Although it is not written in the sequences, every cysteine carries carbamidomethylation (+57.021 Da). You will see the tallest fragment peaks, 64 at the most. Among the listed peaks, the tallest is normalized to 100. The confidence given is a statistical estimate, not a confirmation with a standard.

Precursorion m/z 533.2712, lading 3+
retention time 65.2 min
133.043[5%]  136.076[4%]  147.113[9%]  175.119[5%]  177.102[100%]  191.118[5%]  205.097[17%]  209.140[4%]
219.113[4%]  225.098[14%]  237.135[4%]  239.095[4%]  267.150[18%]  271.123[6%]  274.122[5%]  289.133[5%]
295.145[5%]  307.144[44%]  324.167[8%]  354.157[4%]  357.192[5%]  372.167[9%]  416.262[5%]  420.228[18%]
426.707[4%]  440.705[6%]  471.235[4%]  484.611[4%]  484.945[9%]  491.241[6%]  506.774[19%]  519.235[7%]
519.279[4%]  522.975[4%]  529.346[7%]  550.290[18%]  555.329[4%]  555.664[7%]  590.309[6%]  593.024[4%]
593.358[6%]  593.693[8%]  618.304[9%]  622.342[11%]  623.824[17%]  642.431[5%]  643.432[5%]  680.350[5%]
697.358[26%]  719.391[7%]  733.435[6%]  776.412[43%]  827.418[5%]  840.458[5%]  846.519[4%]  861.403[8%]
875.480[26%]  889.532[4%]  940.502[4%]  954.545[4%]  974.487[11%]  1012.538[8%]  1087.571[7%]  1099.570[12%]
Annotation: y1 at 147.113, y2 at 307.144, y3 at 420.228, y5 at 719.391, y6 at 776.412, y7 at 875.480, y8 at 1012.538, y8^2 at 506.774, y9 at 1099.570, y9^2 at 550.290, y10^2 at 623.824, y11^2 at 697.358, b2 at 205.097, y2-18 at 289.133, b8-18 at 861.403, a2 at 177.102, a3 at 324.167, internal-HV-28 at 209.140, internal-SH at 225.098, internal-HV at 237.135, internal-FF-28 at 267.150, internal-LC at 274.122, internal-FF at 295.145, internal-FSH-18 at 354.157, internal-GWL at 357.192, internal-FSH at 372.167, internal-FSHV at 471.235, internal-FFSH at 519.235, imm C(cam) at 133.043
Possible peptides:
1. GFFFSHVGWLLCK - almost certain, 99%
Mods: only the fixed ones | Chemical formula: C79H108N18O16S | Calculated monoisotopic mass: 1596.7911 Da | Backbone bonds with an ion: 10 of 12 | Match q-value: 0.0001 | Measured neutral mass: 1596.792 Da

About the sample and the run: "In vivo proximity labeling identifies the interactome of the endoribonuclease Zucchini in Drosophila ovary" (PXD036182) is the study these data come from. Source organism: Drosophila melanogaster. Enzyme: trypsin. The peptide ions were fragmented by HCD; the mass spectrometer was Orbitrap Eclipse.